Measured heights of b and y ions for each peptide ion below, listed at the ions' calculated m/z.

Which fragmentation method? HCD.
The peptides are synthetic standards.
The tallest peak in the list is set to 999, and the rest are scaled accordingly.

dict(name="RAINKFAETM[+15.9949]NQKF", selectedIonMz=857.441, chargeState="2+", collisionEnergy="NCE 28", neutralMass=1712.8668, peak_list=[(294.181,178,"y_2+"),(341.230,60,"b_3+"),(455.272,55,"b_4+"),(536.283,71,"y_4+"),(583.367,94,"b_5+"),(646.824,78,"b_11++"),(710.854,258,"b_12++"),(730.436,105,"b_6+"),(774.901,999,"b_13++"),(930.516,199,"b_8+"),(1031.563,82,"b_9+"),(1178.599,84,"b_10+"),(1420.700,101,"b_12+")])

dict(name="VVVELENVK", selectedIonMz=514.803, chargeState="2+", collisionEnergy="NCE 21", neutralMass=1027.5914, peak_list=[(147.113,15,"y_1+"),(199.144,639,"b_2+"),(246.181,7,"y_2+"),(298.213,98,"b_3+"),(360.224,21,"y_3+"),(415.735,256,"y_7++"),(427.255,46,"b_4+"),(465.269,31,"y_8++"),(489.267,71,"y_4+"),(540.339,21,"b_5+"),(602.351,124,"y_5+"),(669.382,9,"b_6+"),(731.393,256,"y_6+"),(783.425,4,"b_7+"),(830.462,999,"y_7+"),(882.493,9,"b_8+"),(929.530,48,"y_8+")])

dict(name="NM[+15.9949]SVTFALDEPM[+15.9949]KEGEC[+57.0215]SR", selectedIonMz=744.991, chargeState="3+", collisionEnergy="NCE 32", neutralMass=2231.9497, peak_list=[(175.119,541,"y_1+"),(262.086,999,"b_2+"),(422.182,250,"y_3+"),(555.239,588,"y_9++"),(608.246,690,"y_5+"),(733.816,328,"y_12++"),(769.335,541,"y_13++"),(842.869,950,"y_14++"),(865.383,500,"y_7+"),(893.393,935,"y_15++"),(942.927,458,"y_16++"),(986.443,526,"y_17++"),(1109.471,771,"y_9+"),(1353.541,426,"y_11+")])

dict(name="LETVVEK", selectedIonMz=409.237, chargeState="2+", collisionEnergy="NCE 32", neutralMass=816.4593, peak_list=[(147.113,324,"y_1+"),(243.134,427,"b_2+"),(276.155,397,"y_2+"),(344.182,53,"b_3+"),(375.224,575,"y_3+"),(474.292,170,"y_4+"),(575.340,999,"y_5+"),(704.383,539,"y_6+")])

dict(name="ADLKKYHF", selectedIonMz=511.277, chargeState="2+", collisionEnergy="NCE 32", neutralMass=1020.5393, peak_list=[(166.086,145,"y_1+"),(187.071,188,"b_2+"),(300.155,44,"b_3+"),(303.145,382,"y_2+"),(361.703,136,"y_5++"),(418.245,999,"y_6++"),(428.737,641,"b_7++"),(466.208,220,"y_3+"),(475.758,287,"y_7++"),(556.345,29,"b_5+"),(594.303,499,"y_4+"),(719.409,89,"b_6+"),(722.398,468,"y_5+"),(835.482,173,"y_6+"),(856.468,79,"b_7+"),(950.509,30,"y_7+")])

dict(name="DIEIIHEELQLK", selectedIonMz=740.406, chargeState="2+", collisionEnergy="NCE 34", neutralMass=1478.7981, peak_list=[(147.113,569,"y_1+"),(229.118,589,"b_2+"),(260.197,266,"y_2+"),(358.161,999,"b_3+"),(388.255,44,"y_3+"),(448.745,255,"y_7++"),(471.245,243,"b_4+"),(501.340,87,"y_4+"),(505.287,124,"y_8++"),(561.830,86,"y_9++"),(584.329,61,"b_5+"),(626.351,111,"y_10++"),(630.382,92,"y_5+"),(721.388,66,"b_6+"),(759.425,230,"y_6+"),(850.430,76,"b_7+"),(896.484,592,"y_7+"),(979.473,156,"b_8+"),(1009.568,335,"y_8+"),(1092.557,108,"b_9+"),(1122.652,113,"y_9+"),(1220.616,100,"b_10+"),(1251.694,55,"y_10+")])

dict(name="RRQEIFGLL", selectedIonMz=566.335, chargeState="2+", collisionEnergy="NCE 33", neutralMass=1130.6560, peak_list=[(132.102,357,"y_1+"),(245.186,289,"y_2+"),(285.659,729,"b_4++"),(302.207,48,"y_3+"),(313.210,105,"b_2+"),(342.201,225,"b_5++"),(415.735,343,"b_6++"),(441.268,116,"b_3+"),(444.246,934,"b_7++"),(449.276,59,"y_4+"),(500.788,999,"b_8++"),(562.360,40,"y_5+"),(570.311,76,"b_4+"),(887.485,184,"b_7+"),(975.562,71,"y_8+"),(1000.569,54,"b_8+")])

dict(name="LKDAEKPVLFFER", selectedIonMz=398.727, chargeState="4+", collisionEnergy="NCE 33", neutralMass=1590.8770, peak_list=[(175.119,428,"y_1+"),(226.119,87,"y_3++"),(242.186,113,"b_2+"),(299.653,35,"y_4++"),(304.162,455,"y_2+"),(357.213,66,"b_3+"),(391.724,27,"b_7++"),(428.250,33,"b_4+"),(441.258,88,"b_8++"),(451.230,999,"y_3+"),(497.800,22,"b_9++"),(557.293,83,"b_5+"),(598.298,342,"y_4+"),(685.388,69,"b_6+"),(709.390,7,"b_12++"),(711.382,17,"y_5+"),(782.441,10,"b_7+"),(810.451,7,"y_6+"),(881.509,50,"b_8+"),(907.504,5,"y_7+"),(994.593,5,"b_9+")])

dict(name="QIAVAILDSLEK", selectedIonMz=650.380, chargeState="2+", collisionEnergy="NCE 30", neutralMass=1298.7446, peak_list=[(147.113,234,"y_1+"),(242.150,351,"b_2+"),(313.187,286,"b_3+"),(412.255,117,"b_4+"),(476.271,154,"y_4+"),(591.298,211,"y_5+"),(704.383,427,"y_6+"),(817.467,492,"y_7+"),(888.504,999,"y_8+"),(987.572,294,"y_9+"),(1058.609,669,"y_10+")])

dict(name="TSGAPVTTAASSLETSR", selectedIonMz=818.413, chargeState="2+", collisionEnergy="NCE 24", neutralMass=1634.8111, peak_list=[(175.119,7,"y_1+"),(189.087,22,"b_2+"),(246.108,119,"b_3+"),(262.151,12,"y_2+"),(317.146,224,"b_4+"),(363.199,37,"y_3+"),(414.198,19,"b_5+"),(492.241,37,"y_4+"),(513.267,90,"b_6+"),(562.283,8,"y_11++"),(605.325,26,"y_5+"),(614.314,45,"b_7+"),(660.344,999,"y_13++"),(692.357,59,"y_6+"),(695.862,56,"y_14++"),(715.362,38,"b_8+"),(724.373,57,"y_15++"),(767.889,18,"y_16++"),(779.389,143,"y_7+"),(786.399,28,"b_9+"),(850.427,184,"y_8+"),(857.436,25,"b_10+"),(921.464,162,"y_9+"),(944.468,11,"b_11+"),(1022.511,180,"y_10+"),(1031.500,2,"b_12+"),(1123.559,316,"y_11+"),(1144.584,4,"b_13+"),(1222.627,58,"y_12+"),(1273.627,5,"b_14+"),(1319.680,596,"y_13+"),(1374.675,3,"b_15+"),(1390.717,8,"y_14+"),(1447.739,17,"y_15+")])

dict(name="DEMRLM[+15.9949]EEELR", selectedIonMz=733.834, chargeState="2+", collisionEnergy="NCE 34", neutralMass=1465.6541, peak_list=[(175.119,758,"y_1+"),(245.077,231,"b_2+"),(288.203,999,"y_2+"),(376.117,30,"b_3+"),(417.246,153,"y_3+"),(532.218,104,"b_4+"),(546.288,210,"y_4+"),(611.800,369,"y_9++"),(645.302,51,"b_5+"),(675.331,140,"y_5+"),(676.321,359,"y_10++"),(792.338,38,"b_6+"),(822.366,52,"y_6+"),(921.380,39,"b_7+"),(935.450,67,"y_7+"),(1050.423,39,"b_8+"),(1179.466,104,"b_9+"),(1292.550,24,"b_10+")])